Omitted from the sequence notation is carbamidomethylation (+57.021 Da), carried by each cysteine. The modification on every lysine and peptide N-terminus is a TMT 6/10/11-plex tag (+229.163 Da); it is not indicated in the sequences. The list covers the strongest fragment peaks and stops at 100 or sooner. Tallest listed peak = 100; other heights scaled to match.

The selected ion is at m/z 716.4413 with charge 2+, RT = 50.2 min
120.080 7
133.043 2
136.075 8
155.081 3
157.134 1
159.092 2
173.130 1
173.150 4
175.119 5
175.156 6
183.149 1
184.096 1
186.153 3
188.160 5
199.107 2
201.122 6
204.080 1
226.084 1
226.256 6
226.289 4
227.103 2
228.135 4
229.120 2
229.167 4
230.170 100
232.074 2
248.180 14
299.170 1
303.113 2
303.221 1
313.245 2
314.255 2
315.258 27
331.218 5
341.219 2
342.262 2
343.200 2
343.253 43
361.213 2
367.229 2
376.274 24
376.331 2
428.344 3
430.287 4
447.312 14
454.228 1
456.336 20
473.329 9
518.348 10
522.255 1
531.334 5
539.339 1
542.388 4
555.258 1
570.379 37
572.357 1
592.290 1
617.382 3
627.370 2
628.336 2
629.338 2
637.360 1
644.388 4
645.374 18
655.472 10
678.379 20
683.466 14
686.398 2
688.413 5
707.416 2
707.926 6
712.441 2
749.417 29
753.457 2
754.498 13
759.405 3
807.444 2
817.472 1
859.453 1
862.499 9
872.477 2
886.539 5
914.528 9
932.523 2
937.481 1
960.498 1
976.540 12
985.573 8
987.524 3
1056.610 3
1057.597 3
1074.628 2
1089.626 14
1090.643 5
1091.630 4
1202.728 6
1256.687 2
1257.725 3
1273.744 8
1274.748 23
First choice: LLNIACAAK
Reliability: almost certain, 99%
Lower-ranked matches: none found
Modifications: only the fixed ones | Theoretical neutral mass: 1430.8685 Da | Precursor mass error: -0.3 ppm | Matched intensity: 65% | Bonds covered: 8 of 8 | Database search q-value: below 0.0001
Identified fragments: 133.043 (Imm-C(cam)); 204.080 (internal AC-CO); 228.135 (internal LN); 230.170 (cleaved tag); 232.074 (internal AC); 299.170 (internal NIA); 303.113 (internal ACA); 315.258 (a1); 341.219 (internal LNI); 343.253 (b1); 376.274 (y1); 428.344 (a2); 430.287 (y2-NH3); 447.312 (y2); 456.336 (b2); 518.348 (y3); 542.388 (a3); 570.379 (b3); 655.472 (a4); 678.379 (y4); 683.466 (b4); 707.926 (prec-NH3^2+); 749.417 (y5); 754.498 (b5); 862.499 (y6); 886.539 (a6); 914.528 (b6); 976.540 (y7); 985.573 (b7); 1056.610 (b8); 1089.626 (y8)

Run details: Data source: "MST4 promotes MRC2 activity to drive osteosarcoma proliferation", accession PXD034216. The sample analysed here came from Homo sapiens. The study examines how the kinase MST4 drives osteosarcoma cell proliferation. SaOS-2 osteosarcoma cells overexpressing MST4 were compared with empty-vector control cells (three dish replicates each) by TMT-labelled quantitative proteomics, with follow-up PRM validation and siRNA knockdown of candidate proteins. The digesting enzyme was trypsin. These are HCD spectra acquired on Orbitrap Fusion.